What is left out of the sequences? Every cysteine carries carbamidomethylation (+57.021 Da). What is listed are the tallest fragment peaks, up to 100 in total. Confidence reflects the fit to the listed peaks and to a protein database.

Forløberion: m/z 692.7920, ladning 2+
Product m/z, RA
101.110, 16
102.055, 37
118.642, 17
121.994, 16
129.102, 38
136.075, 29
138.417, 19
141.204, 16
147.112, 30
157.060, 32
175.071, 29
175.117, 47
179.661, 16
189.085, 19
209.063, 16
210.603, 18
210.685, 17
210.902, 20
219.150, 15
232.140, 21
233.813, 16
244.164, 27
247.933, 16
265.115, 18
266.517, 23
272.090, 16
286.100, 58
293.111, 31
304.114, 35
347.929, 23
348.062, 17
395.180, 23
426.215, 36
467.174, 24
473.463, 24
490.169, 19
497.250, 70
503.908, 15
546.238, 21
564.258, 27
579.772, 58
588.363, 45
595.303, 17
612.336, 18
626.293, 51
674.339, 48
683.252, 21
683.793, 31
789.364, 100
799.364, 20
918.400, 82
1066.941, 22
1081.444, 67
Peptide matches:
  SSEYEYEAGHGR	0.99
Modifications: none
Theoretical neutral mass: 1383.5691 Da
Share of listed intensity explained: 52%
Precursor neutral mass: 1383.569 Da
Residues the ladder does not order: G9-H10
Explained peaks:
* 102.055 = immonium E
* 136.075 = immonium Y
* 157.060 = b2-H2O
* 175.071 = b2
* 175.117 = y1
* 232.140 = y2
* 265.115 = int(EY-CO)
* 286.100 = b3-H2O
* 293.111 = int(EY)
* 304.114 = b3
* 395.180 = y7^2+
* 426.215 = y4
* 467.174 = b4
* 497.250 = y5
* 626.293 = y6
* 683.793 = precursor-H2O^2+
* 789.364 = y7
* 918.400 = y8
* 1081.444 = y9

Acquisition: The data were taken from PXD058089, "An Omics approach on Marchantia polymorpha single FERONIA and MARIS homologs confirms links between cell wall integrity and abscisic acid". Taxon: Marchantia polymorpha. Conditions of this sample: run type: fraction series; material: thallus with rhizoids; pooled conditions: Tak-1, Tak-2, Mpfer-1, Mpmri-1; extract: strong cation exchange fractionation; fraction: SCX fraction 7. Proteins were cut into peptides with trypsin. Instrument used: Q Exactive Plus. Fragmentation used: HCD.